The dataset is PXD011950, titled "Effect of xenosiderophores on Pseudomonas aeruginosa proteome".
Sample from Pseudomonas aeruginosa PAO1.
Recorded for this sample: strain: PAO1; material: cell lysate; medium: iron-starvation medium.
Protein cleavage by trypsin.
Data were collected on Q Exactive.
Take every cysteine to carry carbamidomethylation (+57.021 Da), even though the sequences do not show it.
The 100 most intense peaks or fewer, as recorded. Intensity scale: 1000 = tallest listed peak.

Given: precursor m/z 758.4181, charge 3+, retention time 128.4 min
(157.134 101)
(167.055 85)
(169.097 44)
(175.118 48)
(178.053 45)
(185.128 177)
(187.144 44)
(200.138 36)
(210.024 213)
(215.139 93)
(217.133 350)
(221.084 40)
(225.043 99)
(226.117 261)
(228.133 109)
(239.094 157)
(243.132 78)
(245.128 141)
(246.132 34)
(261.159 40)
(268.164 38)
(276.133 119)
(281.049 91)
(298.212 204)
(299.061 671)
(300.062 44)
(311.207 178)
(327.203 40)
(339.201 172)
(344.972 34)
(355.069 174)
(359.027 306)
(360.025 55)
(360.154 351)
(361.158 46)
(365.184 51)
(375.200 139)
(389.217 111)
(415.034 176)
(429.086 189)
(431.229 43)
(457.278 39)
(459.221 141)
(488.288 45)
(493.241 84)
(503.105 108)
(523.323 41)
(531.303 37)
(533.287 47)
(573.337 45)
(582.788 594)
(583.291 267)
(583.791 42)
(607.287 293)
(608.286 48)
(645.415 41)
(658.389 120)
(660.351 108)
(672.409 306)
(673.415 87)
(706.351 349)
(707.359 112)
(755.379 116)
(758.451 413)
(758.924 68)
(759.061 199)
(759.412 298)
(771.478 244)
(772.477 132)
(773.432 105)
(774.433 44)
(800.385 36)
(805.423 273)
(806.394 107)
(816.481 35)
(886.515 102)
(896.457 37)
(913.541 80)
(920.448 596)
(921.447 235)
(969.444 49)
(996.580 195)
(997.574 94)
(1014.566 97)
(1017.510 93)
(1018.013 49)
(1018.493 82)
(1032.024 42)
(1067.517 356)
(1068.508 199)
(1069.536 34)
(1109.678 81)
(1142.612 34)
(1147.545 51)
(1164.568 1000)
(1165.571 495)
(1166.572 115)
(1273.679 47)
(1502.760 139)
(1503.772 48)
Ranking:
* ALLFQVVPAGLPFDVVNQSMK: 0.99
Modified residues: none
Molecular formula: C106H169N25O28S
Calculated mass: 2272.2290 Da
Share of listed intensity explained: 60%
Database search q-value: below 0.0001
From protein: DNA-directed RNA polymerase subunit beta' (rpoC, Q9HWC9)
Location: 577-597
Observed mass: 2272.232 Da
Order not fixed by the main ion series: A1-L2, F4-Q5, P8-G10, S19-K21
Explained peaks: 157.134 (a2) | 169.097 (int. PA) | 185.128 (b2) | 200.138 (int. QV-CO) | 217.133 (int. PF-CO) | 226.117 (int. PAG) | 228.133 (int. QV) | 245.128 (int. PF) | 246.132 (int. PF isotope) | 261.159 (int. LF) | 268.164 (int. VPA) | 276.133 (int. FQ) | 298.212 (b3) | 327.203 (int. QVV) | 339.201 (int. PAGL) | 360.154 (int. PFD) | 361.158 (int. PFD isotope) | 365.184 (y3) | 375.200 (int. FQV) | 389.217 (int. LFQ) | 459.221 (int. PFDV) | 488.288 (int. LFQV) | 493.241 (y4) | 573.337 (b5) | 582.788 (y10 2+) | 583.291 (y10 2+ isotope) | 583.791 (y10 2+ 2nd isotope) | 607.287 (y5) | 608.286 (y5 isotope) | 672.409 (b6) | 673.415 (b6 isotope) | 706.351 (y6) | 707.359 (y6 isotope) | 771.478 (b7) | 772.477 (b7 isotope) | 805.423 (y7) | 920.448 (y8) | 921.447 (y8 isotope) | 996.580 (b10) | 1067.517 (y9) | 1109.678 (b11) | 1147.545 (y10-NH3) | 1164.568 (y10) | 1165.571 (y10 isotope) | 1166.572 (y10 2nd isotope) | 1502.760 (y14) | 1503.772 (y14 isotope)